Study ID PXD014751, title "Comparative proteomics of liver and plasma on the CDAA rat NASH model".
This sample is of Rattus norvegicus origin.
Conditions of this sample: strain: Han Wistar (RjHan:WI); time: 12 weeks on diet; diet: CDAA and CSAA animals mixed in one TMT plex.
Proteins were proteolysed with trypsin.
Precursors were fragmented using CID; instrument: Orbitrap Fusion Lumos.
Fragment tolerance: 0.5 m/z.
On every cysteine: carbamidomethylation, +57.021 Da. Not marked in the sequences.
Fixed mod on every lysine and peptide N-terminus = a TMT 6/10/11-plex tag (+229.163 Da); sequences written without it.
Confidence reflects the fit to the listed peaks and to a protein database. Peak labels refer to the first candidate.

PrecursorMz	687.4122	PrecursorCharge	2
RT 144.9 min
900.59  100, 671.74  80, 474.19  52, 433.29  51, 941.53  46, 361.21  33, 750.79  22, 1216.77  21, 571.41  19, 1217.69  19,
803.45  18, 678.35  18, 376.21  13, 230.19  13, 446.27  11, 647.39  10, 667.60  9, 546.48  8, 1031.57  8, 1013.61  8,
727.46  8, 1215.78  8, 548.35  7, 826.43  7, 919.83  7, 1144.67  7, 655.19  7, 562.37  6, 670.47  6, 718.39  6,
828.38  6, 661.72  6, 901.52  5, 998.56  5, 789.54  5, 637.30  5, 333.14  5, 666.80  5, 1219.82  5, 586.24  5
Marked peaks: {"y1 +K": 376.21, "y2 +G": 433.29, "y3 +D": 548.35, "y4 +V": 647.39, "y6 +GV": 803.45, "y7 +P": 900.59, "y8 +I": 1013.61, "b1 +M": 361.21, "b2 +I": 474.19, "b3 +P": 571.41, "b5 +GV": 727.46, "b6 +V": 826.43, "b7 +D": 941.53, "b8 +G": 998.56, "a1": 333.14, "a2": 446.27, "p-H2O++": 678.35, "y7 iso1": 901.52}
Peptide call: MIPGVVDGK
Conf.: confident
Other possibilities: none close
PTMs: only the fixed ones
Error: -4.0 ppm
Intensity explained: 61%
Backbone bonds with an ion: 7 of 8
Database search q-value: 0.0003
Observed mass: 1372.810 Da
Residues whose order the peaks leave open: G4-V5